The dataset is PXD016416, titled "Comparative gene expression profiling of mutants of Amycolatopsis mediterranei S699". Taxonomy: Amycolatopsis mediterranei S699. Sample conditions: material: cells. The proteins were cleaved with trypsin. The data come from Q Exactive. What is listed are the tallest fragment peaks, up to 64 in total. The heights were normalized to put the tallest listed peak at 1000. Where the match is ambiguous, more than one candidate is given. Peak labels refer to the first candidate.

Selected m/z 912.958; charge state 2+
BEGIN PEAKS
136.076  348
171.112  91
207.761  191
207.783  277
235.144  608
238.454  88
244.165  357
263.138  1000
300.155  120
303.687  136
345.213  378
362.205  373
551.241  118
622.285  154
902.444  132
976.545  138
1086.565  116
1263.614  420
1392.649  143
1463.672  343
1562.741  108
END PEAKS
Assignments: 244.165 y2 | 345.213 y3 | 976.545 y9 | 1263.614 y12 | 1392.649 y13 | 1463.672 y14 | 1562.741 y15 | 263.138 b2 | 362.205 b3 | 235.144 a2 | 171.112 internal VA | 300.155 internal VAE | 136.076 Y immonium
Shortlist:
#1 VYVAEGDDAANYLVTPK, probability 90%
Modified residues: none
Elemental formula: C82H125N19O28
Calculated mass: 1823.8941 Da
Matched intensity: 79%
Taxon: Amycolatopsis mediterranei